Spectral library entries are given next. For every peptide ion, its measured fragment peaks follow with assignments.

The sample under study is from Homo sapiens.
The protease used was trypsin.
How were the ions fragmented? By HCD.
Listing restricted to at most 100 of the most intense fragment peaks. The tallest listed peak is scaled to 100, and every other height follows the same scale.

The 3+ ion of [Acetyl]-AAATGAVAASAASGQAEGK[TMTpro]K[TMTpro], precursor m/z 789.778
396.187	100.0% [b5-H2O+];
485.234	79.2% [b6+];
256.129	63.3% [b3+];
185.092	60.3% [b2+];
414.198	47.8% [b5+];
661.384	42.8%;
893.013	39.1%;
677.341	34.7%;
821.977	34.6%;
451.321	33.4% [y1+];
857.495	32.5%;
584.302	31.3% [b7+];
707.424	30.2% [y8++ iso1];
742.944	27.9% [y9++ iso1];
339.165	25.9% [b4-H2O+];
230.172	23.9%;
742.440	22.6% [y9++];
357.176	22.0% [b4+];
663.914	21.8% [y7++ iso1];
706.923	20.3% [y8++];
778.460	18.5% [y10++ iso1];
451.784	17.9%;
762.431	16.7%;
305.215	16.6% [whole tag];
892.513	16.5% [y13++];
467.224	16.0% [b6-H2O+];
942.547	15.7%;
434.256	15.3%;
230.113	15.2% [internal ATG];
655.336	15.1% [b8+];
663.413	15.1% [y7++];
821.477	14.8% [y11++];
376.253	14.6%;
110.071	14.6%;
856.997	13.1% [y12++];
777.961	12.5% [y10++];
940.647	12.0% [y3+];
301.150	11.5% [internal AATG];
470.828	11.5% [y3++];
228.134	10.8% [a3+];
570.869	10.2% [y5++];
388.289	9.9%;
283.140	9.7%;
1484.845	9.6%;
212.103	9.3% [internal ATG-H2O];
634.899	8.2% [y6++];
535.850	8.1% [y4++ iso1];
1413.839	8.0% [y8+ iso1];
233.182	7.9%;
323.225	7.6%;
1481.808	7.6%;
535.348	7.3% [y4++];
547.341	6.9%;
942.050	6.9% [y14++];
329.182	6.9% [a4+];
500.292	6.7%;
471.256	6.7%;
660.328	6.7%;
675.401	6.6%;
1412.831	6.5% [y8+];
226.118	6.4% [internal AAT-H2O];
1069.693	6.4% [y4+];
159.076	6.3% [internal TG];
1623.886	6.2%;
400.217	6.1%;
388.164	6.0%;
459.246	6.0%;
447.291	6.0%;
625.382	6.0%;
508.343	6.0%;
1140.725	5.9% [y5+];
505.761	5.8%;
659.819	5.7%;
1627.894	5.7%;
372.188	5.6%;
1485.825	5.6%;
273.137	5.6%;
244.129	5.4% [internal AAT];
453.244	5.3%;
1556.860	5.3%;
311.170	5.3%;
227.749	5.3%;
1622.906	5.2%;
1252.702	5.2%;
459.201	5.2%;
566.292	5.1% [b7-H2O+];
605.802	5.1%;
650.817	5.0%;
1552.861	5.0%;
458.743	4.9%;
546.357	4.9%;
838.493	4.9%;
173.092	4.8% [internal AT];
120.081	4.8%;
1323.728	4.8%;
1555.875	4.7%;
1553.840	4.7%;
884.015	4.6% [y13-NH3++];
418.299	4.6%;
917.483	4.5%
Confidence: secure, 99%